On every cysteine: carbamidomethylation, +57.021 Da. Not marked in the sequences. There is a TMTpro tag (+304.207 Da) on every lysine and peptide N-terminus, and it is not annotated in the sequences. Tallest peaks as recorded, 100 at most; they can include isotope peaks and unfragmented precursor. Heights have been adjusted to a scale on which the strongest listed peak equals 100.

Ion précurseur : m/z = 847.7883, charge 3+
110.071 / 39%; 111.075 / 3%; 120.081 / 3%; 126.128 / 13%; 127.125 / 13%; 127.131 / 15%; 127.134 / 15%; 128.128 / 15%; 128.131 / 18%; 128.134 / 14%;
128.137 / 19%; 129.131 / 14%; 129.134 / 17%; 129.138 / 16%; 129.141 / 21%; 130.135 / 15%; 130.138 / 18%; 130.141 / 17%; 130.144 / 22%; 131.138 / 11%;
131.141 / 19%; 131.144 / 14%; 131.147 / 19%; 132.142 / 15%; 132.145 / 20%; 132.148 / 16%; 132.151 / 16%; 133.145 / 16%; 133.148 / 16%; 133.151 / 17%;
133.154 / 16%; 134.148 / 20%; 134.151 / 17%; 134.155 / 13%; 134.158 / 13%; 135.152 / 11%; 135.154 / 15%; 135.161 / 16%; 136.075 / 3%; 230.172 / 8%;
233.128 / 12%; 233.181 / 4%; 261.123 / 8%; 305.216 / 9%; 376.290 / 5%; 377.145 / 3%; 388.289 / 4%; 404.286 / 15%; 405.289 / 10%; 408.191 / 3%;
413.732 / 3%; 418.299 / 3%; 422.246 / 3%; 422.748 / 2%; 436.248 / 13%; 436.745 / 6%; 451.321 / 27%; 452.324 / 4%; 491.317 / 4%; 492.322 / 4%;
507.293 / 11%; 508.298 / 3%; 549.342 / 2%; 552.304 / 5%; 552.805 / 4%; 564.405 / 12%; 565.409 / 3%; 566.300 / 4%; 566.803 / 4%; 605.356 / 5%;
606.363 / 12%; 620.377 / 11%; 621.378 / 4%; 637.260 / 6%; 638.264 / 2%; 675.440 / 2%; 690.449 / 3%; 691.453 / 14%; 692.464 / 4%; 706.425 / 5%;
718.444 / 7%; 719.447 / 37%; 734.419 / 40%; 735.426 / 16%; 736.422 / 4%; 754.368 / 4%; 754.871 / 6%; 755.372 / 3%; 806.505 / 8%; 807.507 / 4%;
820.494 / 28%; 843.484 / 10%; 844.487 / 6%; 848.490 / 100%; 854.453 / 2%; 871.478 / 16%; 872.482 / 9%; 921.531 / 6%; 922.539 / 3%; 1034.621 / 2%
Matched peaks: Imm-H at 110.071, Imm-H+i at 111.075, Imm-F at 120.081, reporter ion at 126.128, reporter ion at 127.125, reporter ion at 127.131, reporter ion at 127.134, reporter ion at 128.128, reporter ion at 128.131, reporter ion at 128.134, reporter ion at 128.137, reporter ion at 129.131, reporter ion at 129.134, reporter ion at 129.138, reporter ion at 129.141, reporter ion at 130.135, reporter ion at 130.138, reporter ion at 130.141, reporter ion at 130.144, reporter ion at 131.138, reporter ion at 131.141, reporter ion at 131.144, reporter ion at 131.147, reporter ion at 132.142, reporter ion at 132.145, reporter ion at 132.148, reporter ion at 132.151, reporter ion at 133.145, reporter ion at 133.148, reporter ion at 133.151, reporter ion at 133.154, reporter ion at 134.148, reporter ion at 134.151, reporter ion at 134.155, reporter ion at 134.158, reporter ion at 135.152, reporter ion at 135.154, reporter ion at 135.161, Imm-Y at 136.075, internal PY-28 at 233.128, internal PY at 261.123, whole tag at 305.216, internal FND at 377.145, internal PYF at 408.191, b_1 at 436.248, y_1 at 451.321, y_1+i at 452.324, b_2 at 507.293, b_2+i at 508.298, y_2 at 564.405, y_2+i at 565.409, b_7(2+) at 566.300, b_7(2+)+i at 566.803, b_3 at 620.377, b_3+i at 621.378, internal PYFND at 637.260, internal PYFND+i at 638.264, y_3-17 at 675.440, a_4 at 706.425, b_4 at 734.419, b_4+i at 735.426, b_4+2i at 736.422, b_10(2+) at 754.368, b_10(2+)+i at 754.871, b_10(2+)+2i at 755.372, y_4 at 806.505, y_4+i at 807.507, a_5 at 843.484, a_5+i at 844.487, b_5-17 at 854.453, b_5 at 871.478, b_5+i at 872.482, y_5 at 921.531, y_5+i at 922.539, y_6 at 1034.621
Suggested sequence: MALNHPYFNDLDNQIK
Posterior probability: 99%
Mods: only the fixed ones
Molecular formula: C102[13C]14H179N25[15N]4O32S
Calculated mass: 2540.3343 Da
Explained intensity: 75%
Backbone bonds with an ion: 11 of 15

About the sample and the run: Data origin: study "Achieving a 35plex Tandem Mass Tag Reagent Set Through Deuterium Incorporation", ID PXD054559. The sample was taken from Homo sapiens. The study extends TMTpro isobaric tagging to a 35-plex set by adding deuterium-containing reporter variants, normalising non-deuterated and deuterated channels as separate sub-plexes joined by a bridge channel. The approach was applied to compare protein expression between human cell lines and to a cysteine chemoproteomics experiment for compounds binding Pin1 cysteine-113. The digest was prepared with trypsin. Fragmentation technique: HCD.